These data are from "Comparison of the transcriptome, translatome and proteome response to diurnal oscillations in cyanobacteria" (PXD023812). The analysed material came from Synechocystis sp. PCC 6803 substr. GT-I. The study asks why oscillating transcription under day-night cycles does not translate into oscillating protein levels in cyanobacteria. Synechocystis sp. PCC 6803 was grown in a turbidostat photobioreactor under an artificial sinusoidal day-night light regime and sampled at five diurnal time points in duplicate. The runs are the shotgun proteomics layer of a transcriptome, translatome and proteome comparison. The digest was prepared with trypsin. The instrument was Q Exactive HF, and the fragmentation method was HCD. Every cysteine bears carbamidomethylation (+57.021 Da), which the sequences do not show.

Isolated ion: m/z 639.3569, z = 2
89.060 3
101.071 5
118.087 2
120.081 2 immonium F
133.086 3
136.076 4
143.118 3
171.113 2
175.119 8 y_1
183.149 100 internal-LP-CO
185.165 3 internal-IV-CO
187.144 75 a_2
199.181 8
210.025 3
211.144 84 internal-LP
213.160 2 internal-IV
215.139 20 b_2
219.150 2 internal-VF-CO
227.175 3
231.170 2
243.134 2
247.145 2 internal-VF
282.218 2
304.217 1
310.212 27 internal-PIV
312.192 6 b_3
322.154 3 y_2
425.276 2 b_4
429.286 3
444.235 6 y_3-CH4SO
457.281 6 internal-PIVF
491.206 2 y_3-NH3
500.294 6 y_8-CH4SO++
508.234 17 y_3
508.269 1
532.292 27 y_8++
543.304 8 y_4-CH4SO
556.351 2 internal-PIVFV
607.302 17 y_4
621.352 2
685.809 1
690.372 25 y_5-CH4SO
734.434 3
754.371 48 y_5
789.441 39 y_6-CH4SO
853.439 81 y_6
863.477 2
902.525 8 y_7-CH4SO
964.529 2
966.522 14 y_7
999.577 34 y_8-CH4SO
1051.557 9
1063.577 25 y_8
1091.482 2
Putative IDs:
  TLPIVFVWM[+15.9949]R [0.99]
Monoisotopic mass: 1276.7002 Da; Error: -0.7 ppm; Backbone bonds with an ion: 8 of 9; From protein: Sll1785 protein (sll1785, P73600); Location: 158-167; Stretches of unproven order: T1-L2